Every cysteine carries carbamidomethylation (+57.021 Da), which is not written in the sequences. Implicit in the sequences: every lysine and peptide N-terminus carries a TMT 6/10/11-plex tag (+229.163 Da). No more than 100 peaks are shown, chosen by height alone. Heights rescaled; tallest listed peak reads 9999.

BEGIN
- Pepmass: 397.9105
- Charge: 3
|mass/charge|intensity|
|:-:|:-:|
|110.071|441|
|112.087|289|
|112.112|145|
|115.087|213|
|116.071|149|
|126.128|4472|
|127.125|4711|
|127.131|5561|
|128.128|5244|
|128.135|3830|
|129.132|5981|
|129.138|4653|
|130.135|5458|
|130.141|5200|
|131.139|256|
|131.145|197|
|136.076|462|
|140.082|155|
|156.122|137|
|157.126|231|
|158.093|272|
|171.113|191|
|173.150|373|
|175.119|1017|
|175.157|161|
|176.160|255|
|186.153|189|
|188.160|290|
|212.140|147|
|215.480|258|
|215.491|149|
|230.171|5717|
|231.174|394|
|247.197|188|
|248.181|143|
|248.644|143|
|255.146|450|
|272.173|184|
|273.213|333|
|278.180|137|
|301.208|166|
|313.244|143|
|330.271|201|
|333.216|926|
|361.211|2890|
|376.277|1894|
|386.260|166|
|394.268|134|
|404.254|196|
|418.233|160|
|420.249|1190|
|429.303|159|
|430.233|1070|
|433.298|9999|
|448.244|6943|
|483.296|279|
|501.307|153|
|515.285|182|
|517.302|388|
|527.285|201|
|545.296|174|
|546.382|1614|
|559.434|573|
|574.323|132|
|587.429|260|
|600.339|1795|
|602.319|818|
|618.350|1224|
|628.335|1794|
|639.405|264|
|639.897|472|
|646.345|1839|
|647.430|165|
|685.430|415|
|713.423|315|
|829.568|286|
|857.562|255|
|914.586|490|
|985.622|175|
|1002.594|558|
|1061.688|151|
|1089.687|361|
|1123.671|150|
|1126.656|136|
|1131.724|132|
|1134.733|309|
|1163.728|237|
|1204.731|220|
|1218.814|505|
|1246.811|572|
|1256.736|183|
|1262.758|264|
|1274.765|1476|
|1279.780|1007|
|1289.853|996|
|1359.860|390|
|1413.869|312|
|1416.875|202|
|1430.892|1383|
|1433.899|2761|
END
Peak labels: 433.298: y2, 448.244: b2, 129.132: reporter ion, 230.171: whole tag, 127.131: reporter ion, 130.135: reporter ion, 128.128: reporter ion, 130.141: reporter ion, 127.125: reporter ion, 129.138: reporter ion, 126.128: reporter ion, 128.135: reporter ion, 361.211: b1, 376.277: y1, 646.345: b4, 628.335: b4-H2O, 546.382: y3, 618.350: a4, 420.249: a2, 430.233: b2-H2O, 333.216: a1, 231.174: whole tag iso1, 517.302: a3, 131.139: reporter ion, 527.285: b3-H2O, 131.145: reporter ion, 171.113: IG internal, 545.296: b3, 647.430: y4
Peptide candidates:
1. MSPTIGK: 0.98
Molecular formula: C47[13C]8H96N10[15N]2O14S; Calculated monoisotopic mass: 1190.7099 Da; Mass error: -0.2 ppm; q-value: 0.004; Observed mass: 1190.710 Da

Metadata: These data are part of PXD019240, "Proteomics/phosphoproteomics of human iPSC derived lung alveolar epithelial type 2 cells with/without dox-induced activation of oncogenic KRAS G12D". Source species: Homo sapiens. The sample: strain: iPSC line with NKX2-1 GFP and SFTPC tdTomato reporters; material: iPSC-derived alveolar epithelial type 2 cells; genotype: doxycycline-inducible KRAS G12D in AAVS1; extract: whole proteome; tmt mix: doxycycline vs vehicle. The proteins underwent trypsin digestion. Source instrument: Q Exactive HF-X. The software merged each recognised isotope cluster into one peak at charge 1.